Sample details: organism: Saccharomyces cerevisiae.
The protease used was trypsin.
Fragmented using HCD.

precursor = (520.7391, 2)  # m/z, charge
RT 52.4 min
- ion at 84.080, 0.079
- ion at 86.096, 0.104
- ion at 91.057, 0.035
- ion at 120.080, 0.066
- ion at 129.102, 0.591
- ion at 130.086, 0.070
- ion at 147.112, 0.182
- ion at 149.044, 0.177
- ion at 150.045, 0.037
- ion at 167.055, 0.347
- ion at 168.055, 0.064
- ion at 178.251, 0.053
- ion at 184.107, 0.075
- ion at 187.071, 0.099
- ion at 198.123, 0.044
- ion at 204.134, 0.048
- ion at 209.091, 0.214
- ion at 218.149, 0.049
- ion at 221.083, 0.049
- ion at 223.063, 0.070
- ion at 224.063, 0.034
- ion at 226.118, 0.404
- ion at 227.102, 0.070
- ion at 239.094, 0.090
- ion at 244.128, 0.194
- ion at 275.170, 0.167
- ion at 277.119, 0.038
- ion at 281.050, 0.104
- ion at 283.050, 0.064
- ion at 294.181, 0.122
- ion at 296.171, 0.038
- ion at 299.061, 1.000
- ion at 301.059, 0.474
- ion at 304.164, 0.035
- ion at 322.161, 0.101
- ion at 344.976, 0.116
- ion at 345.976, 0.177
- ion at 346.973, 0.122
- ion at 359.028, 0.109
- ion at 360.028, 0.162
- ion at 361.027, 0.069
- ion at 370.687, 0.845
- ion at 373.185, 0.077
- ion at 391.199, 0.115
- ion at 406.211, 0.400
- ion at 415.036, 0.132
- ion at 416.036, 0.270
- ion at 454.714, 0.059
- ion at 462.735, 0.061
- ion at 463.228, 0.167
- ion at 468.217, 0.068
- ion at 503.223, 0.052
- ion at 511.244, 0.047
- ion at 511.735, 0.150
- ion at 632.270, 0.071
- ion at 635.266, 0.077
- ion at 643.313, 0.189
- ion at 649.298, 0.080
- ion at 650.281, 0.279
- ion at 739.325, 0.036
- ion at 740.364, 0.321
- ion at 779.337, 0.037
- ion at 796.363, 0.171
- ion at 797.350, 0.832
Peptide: DKFEN(deam)MGAK 98%
Monoisotopic mass: 1039.4644 Da
Mass error: -0.8 ppm
Backbone bonds with an ion: 7 of 8
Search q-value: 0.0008
Measured neutral mass: 1039.464 Da
Fragment annotation:
- ion at 84.080, 0.079 = imm. K-NH3
- ion at 86.096, 0.104 = ?
- ion at 91.057, 0.035 = ?
- ion at 120.080, 0.066 = imm. F
- ion at 129.102, 0.591 = y_1-H2O
- ion at 130.086, 0.070 = y_1-NH3
- ion at 147.112, 0.182 = y_1
- ion at 149.044, 0.177 = ?
- ion at 150.045, 0.037 = ?
- ion at 167.055, 0.347 = ?
- ion at 168.055, 0.064 = ?
- ion at 178.251, 0.053 = ?
- ion at 184.107, 0.075 = ?
- ion at 187.071, 0.099 = ?
- ion at 198.123, 0.044 = ?
- ion at 204.134, 0.048 = ?
- ion at 209.091, 0.214 = ?
- ion at 218.149, 0.049 = y_2
- ion at 221.083, 0.049 = ?
- ion at 223.063, 0.070 = ?
- ion at 224.063, 0.034 = ?
- ion at 226.118, 0.404 = b_2-H2O
- ion at 227.102, 0.070 = b_2-NH3
- ion at 239.094, 0.090 = ?
- ion at 244.128, 0.194 = b_2
- ion at 275.170, 0.167 = y_3
- ion at 277.119, 0.038 = ?
- ion at 281.050, 0.104 = ?
- ion at 283.050, 0.064 = ?
- ion at 294.181, 0.122 = ?
- ion at 296.171, 0.038 = ?
- ion at 299.061, 1.000 = ?
- ion at 301.059, 0.474 = ?
- ion at 304.164, 0.035 = ?
- ion at 322.161, 0.101 = ?
- ion at 344.976, 0.116 = ?
- ion at 345.976, 0.177 = ?
- ion at 346.973, 0.122 = ?
- ion at 359.028, 0.109 = ?
- ion at 360.028, 0.162 = ?
- ion at 361.027, 0.069 = ?
- ion at 370.687, 0.845 = ?
- ion at 373.185, 0.077 = b_3-H2O
- ion at 391.199, 0.115 = b_3
- ion at 406.211, 0.400 = y_4
- ion at 415.036, 0.132 = ?
- ion at 416.036, 0.270 = ?
- ion at 454.714, 0.059 = y_8-NH3²⁺
- ion at 462.735, 0.061 = ?
- ion at 463.228, 0.167 = y_8²⁺
- ion at 468.217, 0.068 = ?
- ion at 503.223, 0.052 = ?
- ion at 511.244, 0.047 = ?
- ion at 511.735, 0.150 = prec-H2O²⁺
- ion at 632.270, 0.071 = y_6-H2O
- ion at 635.266, 0.077 = b_5
- ion at 643.313, 0.189 = ?
- ion at 649.298, 0.080 = ?
- ion at 650.281, 0.279 = y_6
- ion at 739.325, 0.036 = ?
- ion at 740.364, 0.321 = ?
- ion at 779.337, 0.037 = y_7-H2O
- ion at 796.363, 0.171 = ?
- ion at 797.350, 0.832 = y_7